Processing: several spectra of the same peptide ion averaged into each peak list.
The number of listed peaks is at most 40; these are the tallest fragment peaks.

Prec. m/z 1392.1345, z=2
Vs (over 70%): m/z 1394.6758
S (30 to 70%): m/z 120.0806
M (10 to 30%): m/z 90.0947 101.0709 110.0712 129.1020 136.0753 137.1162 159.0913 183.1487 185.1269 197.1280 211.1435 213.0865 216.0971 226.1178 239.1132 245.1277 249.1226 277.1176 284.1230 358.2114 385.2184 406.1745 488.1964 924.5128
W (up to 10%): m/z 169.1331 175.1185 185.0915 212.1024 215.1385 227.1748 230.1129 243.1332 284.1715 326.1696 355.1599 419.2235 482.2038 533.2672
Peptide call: E(-18.01)FFGSSQLSQFM(+15.99)DQN(+0.98)NPLSEITHK
ID confidence: low, 40%
Close rivals: E(-18.01)FFGSSQLSQFM(+15.99)DQNN(+0.98)PLSEITHK, very low, 20%
Localization is not certain.
Peak annotations, taking the likeliest candidate:
y(2) +HK: 284.1715
y(3) +T: 385.2184
y(8): 924.5128
b(3) +E(-18.01)FF: 406.1745
y(1)-18: 129.1020
imm Q: 101.0709
imm H: 110.0712
imm F: 120.0806

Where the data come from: The origin of the sample is Escherichia coli. Fragmentation was carried out by HCD.